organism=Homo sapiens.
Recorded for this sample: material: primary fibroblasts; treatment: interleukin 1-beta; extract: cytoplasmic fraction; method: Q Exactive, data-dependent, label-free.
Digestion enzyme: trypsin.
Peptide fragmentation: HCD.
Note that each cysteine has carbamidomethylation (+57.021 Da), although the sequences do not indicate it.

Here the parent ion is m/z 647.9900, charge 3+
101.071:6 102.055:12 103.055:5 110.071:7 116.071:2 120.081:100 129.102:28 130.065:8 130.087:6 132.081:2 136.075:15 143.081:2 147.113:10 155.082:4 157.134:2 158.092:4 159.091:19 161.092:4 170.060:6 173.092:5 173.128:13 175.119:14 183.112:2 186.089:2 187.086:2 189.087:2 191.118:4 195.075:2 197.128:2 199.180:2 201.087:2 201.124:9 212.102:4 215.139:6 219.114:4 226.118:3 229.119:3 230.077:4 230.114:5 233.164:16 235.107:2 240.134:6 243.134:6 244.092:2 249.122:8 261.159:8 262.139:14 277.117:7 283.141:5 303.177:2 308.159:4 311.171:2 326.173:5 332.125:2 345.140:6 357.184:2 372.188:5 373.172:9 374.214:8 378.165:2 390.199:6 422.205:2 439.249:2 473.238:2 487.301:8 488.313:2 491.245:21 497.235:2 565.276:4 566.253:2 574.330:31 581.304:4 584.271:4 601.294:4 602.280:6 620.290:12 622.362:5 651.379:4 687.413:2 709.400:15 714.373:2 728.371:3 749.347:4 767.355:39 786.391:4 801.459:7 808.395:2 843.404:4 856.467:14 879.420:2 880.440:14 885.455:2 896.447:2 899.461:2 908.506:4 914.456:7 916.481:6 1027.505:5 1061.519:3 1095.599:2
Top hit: EKAANSLEAFIFETQDK via the M+1 peak
Assignment confidence: fairly confident
PTMs: none | Calculated mass: 1939.9527 Da | Bond coverage: 10 of 16 | Organism: Homo sapiens | Stretches of unproven order: E1-S6, E8-A9
Peak annotations: 101.07: imm. Q; 102.06: a1; 120.08: imm. F; 129.10: y1-H2O; 130.09: y1-NH3; 143.08: int. AA; 147.11: y1; 158.09: int. AN-CO; 173.09: int. EA-CO; 173.13: int. SL-CO; 183.11: int. SL-H2O; 186.09: int. AN; 187.09: y3-NH3²⁺; 191.12: int. AF-CO; 201.09: int. EA; 201.12: int. SL; 212.10: int. TQ-H2O; 215.14: int. LE-CO; 219.11: int. AF; 230.11: int. TQ; 233.16: int. FI-CO; 240.13: b2-H2O; 243.13: int. LE; 244.09: int. QD; 249.12: b5-NH3²⁺; 261.16: int. FI; 262.14: y2; 277.12: int. FE; 311.17: b3-H2O; 345.14: int. TQD; 372.19: y3-H2O; 373.17: y3-NH3; 378.17: int. FET; 390.20: y3; 473.24: y4-H2O; 491.25: y4; 497.24: b5-NH3; 584.27: b6-NH3; 601.29: b6; 602.28: y5-H2O; 620.29: y5; 714.37: b7; 749.35: y6-H2O; 767.36: y6; 880.44: y7; 896.45: b9-H2O; 914.46: b9; 1027.51: y8; 1061.52: b10